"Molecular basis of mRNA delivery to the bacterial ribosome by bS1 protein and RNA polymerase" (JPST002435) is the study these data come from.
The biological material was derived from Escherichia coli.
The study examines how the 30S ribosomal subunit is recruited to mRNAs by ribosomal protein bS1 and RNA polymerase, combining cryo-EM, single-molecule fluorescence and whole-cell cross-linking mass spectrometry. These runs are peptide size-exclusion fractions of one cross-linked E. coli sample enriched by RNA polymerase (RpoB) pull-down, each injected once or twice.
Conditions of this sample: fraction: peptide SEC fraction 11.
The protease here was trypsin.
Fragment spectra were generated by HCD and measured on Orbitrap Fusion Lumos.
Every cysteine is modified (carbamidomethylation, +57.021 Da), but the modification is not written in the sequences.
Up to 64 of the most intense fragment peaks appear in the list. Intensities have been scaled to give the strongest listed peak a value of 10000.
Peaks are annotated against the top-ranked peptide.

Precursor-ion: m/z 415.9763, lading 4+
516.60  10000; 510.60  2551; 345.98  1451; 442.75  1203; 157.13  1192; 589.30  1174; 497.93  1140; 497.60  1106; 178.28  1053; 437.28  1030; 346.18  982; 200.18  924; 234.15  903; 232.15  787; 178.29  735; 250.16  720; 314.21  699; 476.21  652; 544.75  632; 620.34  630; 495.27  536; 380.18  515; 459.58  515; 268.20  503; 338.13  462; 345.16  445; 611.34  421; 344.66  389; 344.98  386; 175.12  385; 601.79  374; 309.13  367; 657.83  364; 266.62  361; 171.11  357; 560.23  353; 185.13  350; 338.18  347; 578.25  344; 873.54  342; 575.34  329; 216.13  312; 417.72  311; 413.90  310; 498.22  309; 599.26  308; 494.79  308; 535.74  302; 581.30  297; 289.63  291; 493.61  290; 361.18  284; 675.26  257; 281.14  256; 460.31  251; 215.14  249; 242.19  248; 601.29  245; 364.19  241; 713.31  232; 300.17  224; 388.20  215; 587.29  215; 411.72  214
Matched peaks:
mz,ion
171.11,b2
216.13,y2-18
234.15,y2
309.13,internal-GGGH
314.21,internal-IIS
411.72,precursor-17(4+)
413.90,y12(3+)
437.28,y8(2+)
459.58,y13(3+)
460.31,y4
494.79,y9(2+)
497.60,y15(3+)
497.93,y15(3+) 13C
516.60,y16(3+)
575.34,y5
601.29,b13(2+)
611.34,y12-18(2+)
620.34,y12(2+)
657.83,b14(2+)
873.54,y8
Peptide matches: {"LGGGHGGHN(deam)GLKDIISK": 0.98}
Mods: deamidation on N9
Theoretical neutral mass: 1659.8693 Da
Mass error: +4.1 ppm
Intensity explained: 45%
Protein match: Peptidyl-tRNA hydrolase (pth, P0A7D3)
Protein positions: 107-123
Species: Escherichia coli
Measured neutral mass: 1659.876 Da
Residues whose order the peaks leave open: G6-H8, G10-K12, S16-K17